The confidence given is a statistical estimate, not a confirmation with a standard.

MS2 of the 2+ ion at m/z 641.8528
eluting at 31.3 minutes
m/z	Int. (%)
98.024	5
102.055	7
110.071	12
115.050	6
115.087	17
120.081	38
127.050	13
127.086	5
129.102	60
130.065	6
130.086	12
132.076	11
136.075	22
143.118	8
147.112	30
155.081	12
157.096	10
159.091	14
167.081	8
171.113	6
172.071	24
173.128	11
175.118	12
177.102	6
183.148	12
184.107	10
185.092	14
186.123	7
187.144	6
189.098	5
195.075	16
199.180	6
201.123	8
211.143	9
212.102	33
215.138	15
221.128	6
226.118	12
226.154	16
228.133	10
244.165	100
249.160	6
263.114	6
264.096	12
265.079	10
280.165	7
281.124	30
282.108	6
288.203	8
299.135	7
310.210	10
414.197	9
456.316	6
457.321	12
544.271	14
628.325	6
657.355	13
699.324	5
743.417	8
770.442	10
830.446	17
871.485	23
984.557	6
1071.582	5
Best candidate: NPSITLINADPK, probability 0.99
Modifications: none; Chemical formula: C56H95N15O19; Theoretical neutral mass: 1281.6929 Da; Share of listed intensity explained: 44%; From protein: Galactokinase (GAL1, P04385); Species: Saccharomyces cerevisiae; Observed mass: 1281.691 Da; Order not fixed by the main ion series: N1-P2, N8-D10
Explained peaks:
  129.102 y1-18
  130.086 y1-17
  147.112 y1
  184.107 a2
  195.075 b2-17
  212.102 b2
  226.154 y2-18
  244.165 y2
  281.124 b3-18
  282.108 b3-17
  299.135 b3
  414.197 int(INAD)
  544.271 y5
  657.355 y6
  770.442 y7
  871.485 y8

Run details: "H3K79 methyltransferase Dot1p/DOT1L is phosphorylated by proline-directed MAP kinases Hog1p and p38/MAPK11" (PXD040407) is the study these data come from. Sample origin: Saccharomyces cerevisiae. Sample details: material: purified Dot1p protein (gel band). Enzyme: trypsin. Instrument for these spectra: Q Exactive HF.